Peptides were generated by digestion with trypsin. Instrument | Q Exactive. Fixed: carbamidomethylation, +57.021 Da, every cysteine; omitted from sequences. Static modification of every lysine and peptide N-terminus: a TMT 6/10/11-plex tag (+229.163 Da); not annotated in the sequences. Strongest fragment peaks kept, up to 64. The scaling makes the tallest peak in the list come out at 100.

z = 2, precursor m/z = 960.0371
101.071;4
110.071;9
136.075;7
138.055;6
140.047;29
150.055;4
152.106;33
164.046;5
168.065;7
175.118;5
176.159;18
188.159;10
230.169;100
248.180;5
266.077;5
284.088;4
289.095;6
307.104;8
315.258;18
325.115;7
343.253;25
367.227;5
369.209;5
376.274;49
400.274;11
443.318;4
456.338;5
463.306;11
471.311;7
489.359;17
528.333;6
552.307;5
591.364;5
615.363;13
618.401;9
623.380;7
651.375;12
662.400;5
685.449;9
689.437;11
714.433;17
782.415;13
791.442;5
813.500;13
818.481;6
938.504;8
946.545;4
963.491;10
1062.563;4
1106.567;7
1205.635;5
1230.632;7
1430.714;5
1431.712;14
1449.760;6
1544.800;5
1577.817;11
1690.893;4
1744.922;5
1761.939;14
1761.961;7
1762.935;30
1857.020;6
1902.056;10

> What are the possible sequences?
IGAGSVVCQEAEIK
Confidence: almost certain

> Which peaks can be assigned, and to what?
- y1 +K, 376.274
- y2 +I, 489.359
- y3 +E, 618.401
- y4 +A, 689.437
- y5 +E, 818.481
- y6 +Q, 946.545
- y7 +C, 1106.567
- y8 +V, 1205.635
- b1 +I, 343.253
- b2 +G, 400.274
- b3 +A, 471.311
- b4 +G, 528.333
- b5 +S, 615.363
- b6 +V, 714.433
- b7 +V, 813.500
- b10 +CQE, 1230.632
- b12 +AE, 1430.714
- a1, 315.258
- a3, 443.318
- imm(Q), 101.071
- tag ion, 230.169